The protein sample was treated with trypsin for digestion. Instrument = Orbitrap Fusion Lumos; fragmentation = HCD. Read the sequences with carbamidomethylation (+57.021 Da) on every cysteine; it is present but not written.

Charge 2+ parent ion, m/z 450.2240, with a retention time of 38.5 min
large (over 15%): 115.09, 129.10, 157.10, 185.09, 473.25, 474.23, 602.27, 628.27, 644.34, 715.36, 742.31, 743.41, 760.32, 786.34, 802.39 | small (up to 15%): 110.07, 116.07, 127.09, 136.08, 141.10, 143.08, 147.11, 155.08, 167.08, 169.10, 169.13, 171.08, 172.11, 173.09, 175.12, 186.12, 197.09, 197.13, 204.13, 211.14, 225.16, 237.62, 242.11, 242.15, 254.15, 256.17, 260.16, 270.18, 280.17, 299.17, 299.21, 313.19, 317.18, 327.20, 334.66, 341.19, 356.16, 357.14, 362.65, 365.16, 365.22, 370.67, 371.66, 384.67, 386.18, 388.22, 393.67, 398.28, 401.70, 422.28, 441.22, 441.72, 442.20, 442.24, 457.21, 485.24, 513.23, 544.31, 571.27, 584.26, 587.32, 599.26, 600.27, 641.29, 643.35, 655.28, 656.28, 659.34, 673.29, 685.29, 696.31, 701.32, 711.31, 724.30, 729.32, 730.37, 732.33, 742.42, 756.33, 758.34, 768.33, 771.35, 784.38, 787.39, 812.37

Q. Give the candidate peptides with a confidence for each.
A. PSLCTHGK (0.99)

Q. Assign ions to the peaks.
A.
110.07  immonium H
129.10  y1-H2O
147.11  y1
157.10  a2
167.08  b2-H2O
185.09  b2
186.12  y2-H2O
204.13  y2
270.18  a3
280.17  b3-H2O
341.19  y3
401.70  y7++
441.22  parent-H2O++
442.24  y4
584.26  y5-H2O
602.27  y5
696.31  b6
715.36  y6
784.38  y7-H2O
802.39  y7

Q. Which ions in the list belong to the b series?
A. b2 and b6.

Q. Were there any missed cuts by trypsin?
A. None were missed.

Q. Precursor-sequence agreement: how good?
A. Theoretical m/z = 450.2238, thus error = +0.4 ppm.

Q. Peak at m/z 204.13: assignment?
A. m/z 204.13 = y2; the last 2 residues (GK), charge 1+.